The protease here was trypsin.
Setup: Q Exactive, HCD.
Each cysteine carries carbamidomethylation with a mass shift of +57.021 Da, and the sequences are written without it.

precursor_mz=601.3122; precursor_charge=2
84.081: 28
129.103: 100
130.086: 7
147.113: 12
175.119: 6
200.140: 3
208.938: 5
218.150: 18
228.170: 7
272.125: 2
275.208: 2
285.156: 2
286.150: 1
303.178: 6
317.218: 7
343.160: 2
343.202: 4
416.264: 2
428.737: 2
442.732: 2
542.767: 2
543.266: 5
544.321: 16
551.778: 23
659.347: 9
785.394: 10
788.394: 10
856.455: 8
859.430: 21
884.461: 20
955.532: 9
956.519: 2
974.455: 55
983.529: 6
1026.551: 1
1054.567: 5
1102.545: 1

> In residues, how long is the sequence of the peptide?
11 residues.

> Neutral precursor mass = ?
Subtract 1.00728 from the m/z and multiply the result by 2: 1200.610 Da.

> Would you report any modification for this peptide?
No, none.

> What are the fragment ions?
175.119 [y1], 303.178 [y3], 416.264 [y4], 544.321 [y5], 659.347 [y6], 788.394 [y7], 859.430 [y8], 974.455 [y9], 1102.545 [y10], 551.778 [y10^2+], 228.170 [b2], 343.202 [b3], 286.150 [y3-17], 542.767 [y10-18^2+], 543.266 [y10-17^2+], 84.081 [imm K-17]

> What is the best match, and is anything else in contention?
VKDAEDQLGAR (99%)

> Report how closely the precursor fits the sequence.
The error is 0.0 ppm, given a calculated m/z of 601.3122.

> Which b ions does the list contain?
b2 and b3.

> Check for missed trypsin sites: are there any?
Missed cleavages: 1; C-terminal to K2.

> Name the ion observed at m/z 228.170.
m/z 228.170 is assigned as b2, that is, the first 2 residues (VK), charge 1+.